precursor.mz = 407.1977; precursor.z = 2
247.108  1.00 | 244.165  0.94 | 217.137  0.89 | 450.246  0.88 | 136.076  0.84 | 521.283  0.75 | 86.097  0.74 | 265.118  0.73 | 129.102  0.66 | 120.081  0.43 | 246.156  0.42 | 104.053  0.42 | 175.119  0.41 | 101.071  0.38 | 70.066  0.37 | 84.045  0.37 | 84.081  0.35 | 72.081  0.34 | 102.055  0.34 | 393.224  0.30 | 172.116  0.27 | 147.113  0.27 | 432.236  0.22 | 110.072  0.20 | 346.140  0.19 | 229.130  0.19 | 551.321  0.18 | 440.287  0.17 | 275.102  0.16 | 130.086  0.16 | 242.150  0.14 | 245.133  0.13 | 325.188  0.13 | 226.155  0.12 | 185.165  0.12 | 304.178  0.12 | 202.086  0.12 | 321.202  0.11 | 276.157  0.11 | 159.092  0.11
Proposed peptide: EYAGFAR [almost certain]
Monoisotopic mass: 812.3817 Da
Precursor error: -1.1 ppm
Bonds covered: 5 of 6
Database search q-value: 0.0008
Taxon: Mus musculus
Stretches of unproven order: E1-Y2
Fragment annotation:
247.108  1.00 "?" | 244.165  0.94 "?" | 217.137  0.89 "?" | 450.246  0.88 "y4" | 136.076  0.84 "immonium Y" | 521.283  0.75 "y5" | 86.097  0.74 "?" | 265.118  0.73 "a2" | 129.102  0.66 "?" | 120.081  0.43 "immonium F" | 246.156  0.42 "y2" | 104.053  0.42 "?" | 175.119  0.41 "y1" | 101.071  0.38 "?" | 70.066  0.37 "?" | 84.045  0.37 "immonium E-H2O" | 84.081  0.35 "?" | 72.081  0.34 "?" | 102.055  0.34 "a1" | 393.224  0.30 "y3" | 172.116  0.27 "?" | 147.113  0.27 "?" | 432.236  0.22 "y4-H2O" | 110.072  0.20 "?" | 346.140  0.19 "b3-H2O" | 229.130  0.19 "y2-NH3" | 551.321  0.18 "?" | 440.287  0.17 "?" | 275.102  0.16 "b2-H2O" | 130.086  0.16 "?" | 242.150  0.14 "?" | 245.133  0.13 "?" | 325.188  0.13 "?" | 226.155  0.12 "?" | 185.165  0.12 "?" | 304.178  0.12 "?" | 202.086  0.12 "?" | 321.202  0.11 "?" | 276.157  0.11 "?" | 159.092  0.11 "?"

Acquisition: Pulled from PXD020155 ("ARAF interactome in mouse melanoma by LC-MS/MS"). Organism: Mus musculus. Sample conditions: strain: NRAS-mutated mouse melanoma cells; material: cultured melanoma cells; medium: HAM F-12 with 10% fetal bovine serum; extract: anti-ARAF immunoprecipitation, on-bead tryptic digest. The digestion used trypsin. Which instrument and fragmentation? Q Exactive HF-X and HCD.